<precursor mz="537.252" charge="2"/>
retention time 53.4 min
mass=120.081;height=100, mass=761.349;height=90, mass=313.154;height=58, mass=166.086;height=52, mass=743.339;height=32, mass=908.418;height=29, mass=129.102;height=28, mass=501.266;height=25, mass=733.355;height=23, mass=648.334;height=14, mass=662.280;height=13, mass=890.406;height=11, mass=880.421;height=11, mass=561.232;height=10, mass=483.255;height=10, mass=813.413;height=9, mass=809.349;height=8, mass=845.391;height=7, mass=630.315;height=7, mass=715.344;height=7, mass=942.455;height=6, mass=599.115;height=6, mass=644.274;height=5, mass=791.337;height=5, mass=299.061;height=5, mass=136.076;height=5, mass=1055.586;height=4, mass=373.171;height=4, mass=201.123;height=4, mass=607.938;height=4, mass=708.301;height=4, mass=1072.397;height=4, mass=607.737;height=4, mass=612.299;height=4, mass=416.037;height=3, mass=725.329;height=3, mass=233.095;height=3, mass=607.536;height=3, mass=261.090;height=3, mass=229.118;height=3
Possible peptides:
#1 MEKGDTVFF (0.99)
Modified residues: none | Molecular formula: C49H72N10O15S | Theoretical neutral mass: 1072.4899 Da | Bond coverage: 6 of 8 | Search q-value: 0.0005 | Protein: Phytanoyl-CoA dioxygenase, peroxisomal (PHYH, O14832) | Residues: 250-258 | Organism: Homo sapiens | Order taken from the database: K3-D5
Peak identities: 120.081 = Imm-F | 166.086 = y1 | 201.123 = internal TV | 233.095 = a2 | 261.090 = b2 | 313.154 = y2 | 373.171 = internal GDTV | 561.232 = b5 | 644.274 = b6-H2O | 662.280 = b6 | 733.355 = a7 | 743.339 = b7-H2O | 761.349 = b7 | 813.413 = y7 | 880.421 = a8 | 890.406 = b8-H2O | 908.418 = b8 | 942.455 = y8

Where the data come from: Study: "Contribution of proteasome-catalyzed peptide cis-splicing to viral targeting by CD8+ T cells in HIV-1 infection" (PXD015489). organism=Homo sapiens. Sample details: strain: C8166; material: T cell line cells; treatment: uninfected; extract: HLA class I-bound peptides (W6/32 immunoprecipitation). Peptides analyzed as is, no protease digest. These spectra were measured on Orbitrap Fusion Lumos.